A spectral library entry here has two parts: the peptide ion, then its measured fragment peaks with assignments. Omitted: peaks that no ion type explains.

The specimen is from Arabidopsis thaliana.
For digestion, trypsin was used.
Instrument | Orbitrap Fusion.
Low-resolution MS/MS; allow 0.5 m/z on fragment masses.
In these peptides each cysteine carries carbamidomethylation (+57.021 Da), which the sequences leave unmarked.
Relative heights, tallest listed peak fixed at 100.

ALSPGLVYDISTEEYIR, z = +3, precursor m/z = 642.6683
moz:136.03 | y:69 | annotation:Imm-Y
moz:157.09 | y:73 | annotation:a2 or y1-H2O
moz:175.13 | y:67 | annotation:y1
moz:185.14 | y:53 | annotation:b2
moz:272.18 | y:24 | annotation:b3
moz:355.27 | y:26 | annotation:y5²⁺
moz:451.36 | y:35 | annotation:y3
moz:580.33 | y:70 | annotation:y4
moz:600.46 | y:23 | annotation:b12-H2O²⁺
moz:638.50 | y:23 | annotation:b7
moz:709.37 | y:53 | annotation:y5
moz:810.47 | y:54 | annotation:y6
moz:897.49 | y:100 | annotation:y7
moz:898.56 | y:69 | annotation:y7+i
moz:1288.72 | y:24 | annotation:y10
Est. probability: 0.99

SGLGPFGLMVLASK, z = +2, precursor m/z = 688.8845
moz:129.16 | y:40 | annotation:y1-H2O
moz:147.13 | y:41 | annotation:y1
moz:234.16 | y:29 | annotation:y2
moz:258.05 | y:30 | annotation:b3
moz:305.25 | y:56 | annotation:y3
moz:315.14 | y:22 | annotation:b4
moz:418.24 | y:22 | annotation:y4
moz:531.93 | y:53 | annotation:y10²⁺
moz:645.36 | y:27 | annotation:y13²⁺
moz:648.30 | y:37 | annotation:y6
moz:761.50 | y:39 | annotation:y7
moz:818.47 | y:100 | annotation:y8
moz:819.46 | y:43 | annotation:y8+i
moz:965.51 | y:62 | annotation:y9
moz:966.58 | y:26 | annotation:y9+i
moz:1062.63 | y:54 | annotation:y10
moz:1063.63 | y:26 | annotation:y10+i
moz:1119.60 | y:73 | annotation:y11
moz:1120.60 | y:35 | annotation:y11+i
Est. probability: 0.99